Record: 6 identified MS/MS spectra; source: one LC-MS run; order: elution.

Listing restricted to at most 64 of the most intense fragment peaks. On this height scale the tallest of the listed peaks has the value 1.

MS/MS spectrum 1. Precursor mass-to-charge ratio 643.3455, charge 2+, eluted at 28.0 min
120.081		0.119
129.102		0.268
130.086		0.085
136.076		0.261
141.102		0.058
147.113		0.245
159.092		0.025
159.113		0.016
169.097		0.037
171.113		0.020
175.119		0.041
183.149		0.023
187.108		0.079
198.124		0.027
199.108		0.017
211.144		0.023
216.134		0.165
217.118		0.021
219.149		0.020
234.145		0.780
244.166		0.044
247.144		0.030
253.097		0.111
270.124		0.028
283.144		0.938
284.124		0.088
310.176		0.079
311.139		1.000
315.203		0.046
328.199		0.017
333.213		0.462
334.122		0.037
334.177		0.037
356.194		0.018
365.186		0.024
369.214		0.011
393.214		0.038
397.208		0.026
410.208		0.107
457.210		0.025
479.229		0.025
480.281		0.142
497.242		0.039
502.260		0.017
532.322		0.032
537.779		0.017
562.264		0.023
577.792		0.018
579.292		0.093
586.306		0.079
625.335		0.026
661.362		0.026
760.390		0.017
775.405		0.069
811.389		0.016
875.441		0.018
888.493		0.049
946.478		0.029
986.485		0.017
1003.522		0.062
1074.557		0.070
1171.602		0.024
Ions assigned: 147.113 (y1), 532.322 (y4), 661.362 (y5), 775.405 (y6), 888.493 (y7), 1003.522 (y8), 502.260 (y8++), 1074.557 (y9), 537.779 (y9++), 1171.602 (y10), 586.306 (y10++), 211.144 (b2), 397.208 (b4), 129.102 (y1-H2O), 130.086 (y1-NH3), 986.485 (y8-NH3), 577.792 (y10-NH3++), 183.149 (a2), 369.214 (a4)
Candidate: IPADLNETQRK as its M+1 isotope - fairly confident

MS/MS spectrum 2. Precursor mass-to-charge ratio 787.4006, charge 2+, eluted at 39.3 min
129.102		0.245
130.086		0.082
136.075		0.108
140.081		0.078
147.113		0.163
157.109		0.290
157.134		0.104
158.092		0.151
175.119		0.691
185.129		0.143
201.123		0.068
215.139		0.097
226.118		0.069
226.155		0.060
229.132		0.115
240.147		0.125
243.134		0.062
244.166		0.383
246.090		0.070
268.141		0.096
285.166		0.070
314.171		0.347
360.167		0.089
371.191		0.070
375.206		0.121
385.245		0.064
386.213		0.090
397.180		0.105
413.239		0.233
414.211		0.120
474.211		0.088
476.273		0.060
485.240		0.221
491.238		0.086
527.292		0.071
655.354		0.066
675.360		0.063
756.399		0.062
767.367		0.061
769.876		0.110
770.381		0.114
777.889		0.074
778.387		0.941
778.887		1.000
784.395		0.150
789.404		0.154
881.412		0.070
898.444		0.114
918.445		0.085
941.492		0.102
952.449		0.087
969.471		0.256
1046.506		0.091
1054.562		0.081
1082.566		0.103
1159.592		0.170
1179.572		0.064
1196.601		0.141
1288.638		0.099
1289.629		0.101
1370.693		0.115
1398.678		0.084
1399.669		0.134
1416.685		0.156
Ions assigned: 175.119 (y1), 491.238 (y4), 675.360 (y6), 789.404 (y7), 918.445 (y8), 1046.506 (y9), 1159.592 (y10), 1288.638 (y11), 1416.685 (y12), 285.166 (b2), 414.211 (b3), 527.292 (b4), 655.354 (b5), 784.395 (b6), 898.444 (b7), 969.471 (b8), 485.240 (b8++), 1082.566 (b9), 1196.601 (b10), 1398.678 (b12), 157.109 (y1-H2O), 158.092 (y1-NH3), 229.132 (y2-NH3), 360.167 (y3-NH3), 474.211 (y4-NH3), 1399.669 (y12-NH3), 268.141 (b2-NH3), 397.180 (b3-NH3), 767.367 (b6-NH3), 881.412 (b7-NH3), 952.449 (b8-NH3), 1179.572 (b10-NH3), 386.213 (a3), 756.399 (a6), 1054.562 (a9), 1370.693 (a12), 777.889 (precursor-H2O++), 778.387 (precursor-NH3++), 157.134 (internal-AI-CO), 185.129 (internal-AI), 215.139 (internal-EL-CO), 243.134 (internal-EL), 246.090 (internal-NM), 371.191 (internal-QEL), 778.887 (precursor-NH3++ M+1)
Candidate: RQELQENAINMAR as its M+1 isotope - confident

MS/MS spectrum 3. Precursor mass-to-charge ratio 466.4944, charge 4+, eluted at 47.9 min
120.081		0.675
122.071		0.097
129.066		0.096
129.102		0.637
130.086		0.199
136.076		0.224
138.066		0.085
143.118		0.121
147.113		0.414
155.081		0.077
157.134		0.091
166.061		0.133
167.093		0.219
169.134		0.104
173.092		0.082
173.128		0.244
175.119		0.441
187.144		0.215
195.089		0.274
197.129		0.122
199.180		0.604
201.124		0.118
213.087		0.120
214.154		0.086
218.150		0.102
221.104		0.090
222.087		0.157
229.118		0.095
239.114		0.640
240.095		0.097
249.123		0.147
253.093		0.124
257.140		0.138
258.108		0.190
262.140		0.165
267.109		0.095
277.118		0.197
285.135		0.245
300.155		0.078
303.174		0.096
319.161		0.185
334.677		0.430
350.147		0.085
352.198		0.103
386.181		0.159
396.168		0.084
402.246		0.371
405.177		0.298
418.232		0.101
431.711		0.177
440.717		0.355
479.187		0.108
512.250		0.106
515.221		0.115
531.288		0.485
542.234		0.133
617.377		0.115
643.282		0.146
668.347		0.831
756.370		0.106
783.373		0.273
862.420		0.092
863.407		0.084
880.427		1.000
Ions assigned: 175.119 (y1), 303.174 (y2), 402.246 (y3), 531.288 (y4), 668.347 (y5), 334.677 (y5++), 783.373 (y6), 880.427 (y7), 440.717 (y7++), 512.250 (y12+++), 257.140 (y4-H2O++), 862.420 (y7-H2O), 863.407 (y7-NH3), 431.711 (y7-H2O++), 199.180 (a2), 201.124 (internal-EV-CO), 213.087 (internal-PD), 221.104 (internal-TH-H2O), 229.118 (internal-EV), 239.114 (internal-TH), 249.123 (internal-FE-CO), 253.093 (internal-DH), 258.108 (internal-EQ), 267.109 (internal-HE), 277.118 (internal-FE), 285.135 (internal-HF), 350.147 (internal-PDH), 352.198 (internal-ITH), 386.181 (internal-THF), 405.177 (internal-FEQ), 479.187 (internal-PDHE), 515.221 (internal-THFE), 542.234 (internal-HFEQ), 120.081 (immonium F)
Candidate: LITHFEQIPDHEVQR as its M+1 isotope - confident

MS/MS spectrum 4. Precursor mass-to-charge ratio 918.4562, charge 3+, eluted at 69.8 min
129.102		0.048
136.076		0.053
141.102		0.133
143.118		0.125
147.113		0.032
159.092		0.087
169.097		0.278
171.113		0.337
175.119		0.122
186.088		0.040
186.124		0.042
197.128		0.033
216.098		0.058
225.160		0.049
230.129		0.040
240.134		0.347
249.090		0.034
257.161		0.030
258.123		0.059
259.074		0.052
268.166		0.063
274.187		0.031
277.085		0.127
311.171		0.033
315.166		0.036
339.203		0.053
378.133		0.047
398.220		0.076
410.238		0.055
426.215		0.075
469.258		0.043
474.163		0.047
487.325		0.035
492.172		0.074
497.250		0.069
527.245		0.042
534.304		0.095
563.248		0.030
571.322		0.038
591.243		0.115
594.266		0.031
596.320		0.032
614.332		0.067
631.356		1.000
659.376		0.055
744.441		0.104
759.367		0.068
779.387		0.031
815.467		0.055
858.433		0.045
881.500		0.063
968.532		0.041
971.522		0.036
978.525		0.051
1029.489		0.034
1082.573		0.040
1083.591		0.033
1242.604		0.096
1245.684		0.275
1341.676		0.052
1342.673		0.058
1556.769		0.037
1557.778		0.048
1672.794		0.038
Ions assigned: 175.119 (y1), 274.187 (y2), 534.304 (y4), 631.356 (y5), 744.441 (y6), 881.500 (y7), 968.532 (y8), 1082.573 (y9), 1242.604 (y10), 1341.676 (y11), 1556.769 (y13), 171.113 (b2), 257.161 (y2-NH3), 614.332 (y5-NH3), 143.118 (a2), 141.102 (internal-PA-CO), 169.097 (internal-PA), 186.088 (internal-AN), 197.128 (internal-VP), 216.098 (internal-SQ), 230.129 (internal-AW-CO), 240.134 (internal-PAA), 258.123 (internal-AW), 268.166 (internal-AVP), 315.166 (internal-SQV), 339.203 (internal-AVPA), 426.215 (internal-PAAW), 497.250 (internal-PAAWA), 136.076 (immonium Y), 159.092 (immonium W), 1342.673 (y11 M+1), 1557.778 (y13 M+1)
Candidate: VAVPAAWANAEDSQVC(+57.02)NSHLPPYVR as its M+2 isotope - fairly confident

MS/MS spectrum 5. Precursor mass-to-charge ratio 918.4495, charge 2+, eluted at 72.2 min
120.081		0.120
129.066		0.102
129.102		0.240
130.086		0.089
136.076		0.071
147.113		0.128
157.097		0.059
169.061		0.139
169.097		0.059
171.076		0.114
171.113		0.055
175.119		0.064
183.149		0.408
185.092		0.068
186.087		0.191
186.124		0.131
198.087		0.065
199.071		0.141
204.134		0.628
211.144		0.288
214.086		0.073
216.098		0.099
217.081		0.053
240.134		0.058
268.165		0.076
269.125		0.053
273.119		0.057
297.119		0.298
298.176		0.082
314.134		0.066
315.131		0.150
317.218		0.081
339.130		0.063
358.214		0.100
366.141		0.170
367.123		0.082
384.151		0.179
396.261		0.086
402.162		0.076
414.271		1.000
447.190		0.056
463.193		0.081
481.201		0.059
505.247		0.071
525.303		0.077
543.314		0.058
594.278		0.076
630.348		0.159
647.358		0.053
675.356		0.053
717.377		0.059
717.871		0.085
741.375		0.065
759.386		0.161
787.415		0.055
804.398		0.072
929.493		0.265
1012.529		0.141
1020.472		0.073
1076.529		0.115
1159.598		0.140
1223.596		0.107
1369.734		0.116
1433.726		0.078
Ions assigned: 147.113 (y1), 204.134 (y2), 317.218 (y3), 414.271 (y4), 543.314 (y5), 630.348 (y6), 759.386 (y7), 929.493 (y9), 1223.596 (y11), 1433.726 (y13), 717.377 (y13++), 315.131 (b3), 402.162 (b4), 129.102 (y1-H2O), 130.086 (y1-NH3), 186.124 (y2-H2O), 396.261 (y4-H2O), 525.303 (y5-H2O), 741.375 (y7-H2O), 1012.529 (y10-CH4SO), 1159.598 (y11-CH4SO), 1369.734 (y13-CH4SO), 169.061 (b2-H2O), 297.119 (b3-H2O), 384.151 (b4-H2O), 481.201 (b5-H2O), 157.097 (internal-SP-CO), 171.113 (internal-GL), 183.149 (internal-PL-CO), 185.092 (internal-SP), 186.087 (internal-GQ), 198.087 (internal-QS-H2O), 199.071 (internal-ES-H2O), 211.144 (internal-PL), 216.098 (internal-QS), 217.081 (internal-ES), 268.165 (internal-PIG), 273.119 (internal-GQS), 298.176 (internal-SPL), 314.134 (internal-SEP), 358.214 (internal-PLF), 447.190 (internal-M(+15.99)GLE), 505.247 (internal-PLFM(+15.99)), 675.356 (internal-PLFM(+15.99)GL), 120.081 (immonium F)
Candidate: EGQSPLFM(+15.99)GLESEPIGK as its M+1 isotope - confident

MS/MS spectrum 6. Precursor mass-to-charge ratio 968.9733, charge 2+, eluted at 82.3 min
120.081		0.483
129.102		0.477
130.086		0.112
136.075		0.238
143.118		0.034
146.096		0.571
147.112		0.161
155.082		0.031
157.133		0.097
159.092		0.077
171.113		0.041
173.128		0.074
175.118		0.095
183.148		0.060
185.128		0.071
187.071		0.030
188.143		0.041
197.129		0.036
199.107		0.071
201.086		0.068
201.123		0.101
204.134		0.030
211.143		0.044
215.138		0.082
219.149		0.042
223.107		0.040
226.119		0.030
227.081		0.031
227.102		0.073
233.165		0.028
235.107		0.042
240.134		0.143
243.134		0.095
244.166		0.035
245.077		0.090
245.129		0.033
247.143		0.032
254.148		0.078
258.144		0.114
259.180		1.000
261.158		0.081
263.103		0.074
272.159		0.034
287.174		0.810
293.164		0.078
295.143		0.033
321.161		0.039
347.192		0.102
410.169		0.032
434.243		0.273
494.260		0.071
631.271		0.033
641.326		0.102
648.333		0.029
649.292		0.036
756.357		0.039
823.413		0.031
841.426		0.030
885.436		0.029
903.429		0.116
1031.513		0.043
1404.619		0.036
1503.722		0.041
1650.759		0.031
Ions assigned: 147.112 (y1), 347.192 (y3), 494.260 (y4), 641.326 (y5), 756.357 (y6), 903.429 (y7), 1031.513 (y8), 1404.619 (y11), 1650.759 (y13), 287.174 (b2), 434.243 (b3), 648.333 (b5), 129.102 (y1-H2O), 130.086 (y1-NH3), 258.144 (y2-H2O), 259.180 (a2), 201.086 (internal-AE), 219.149 (internal-FV-CO), 235.107 (internal-FD-CO), 245.077 (internal-DE), 247.143 (internal-FV), 263.103 (internal-FD), 295.143 (internal-FF), 410.169 (internal-FDF), 120.081 (immonium F)
Candidate: (+26.02)-LFFVDEEKFDFFAEK - fairly confident

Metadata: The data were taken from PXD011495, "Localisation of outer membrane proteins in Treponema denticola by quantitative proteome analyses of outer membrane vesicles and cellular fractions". Material from Treponema denticola ATCC 35405 was analysed. Recorded for this sample: strain: ATCC 35405. Cleaved with trypsin. The instrument used was Q Exactive.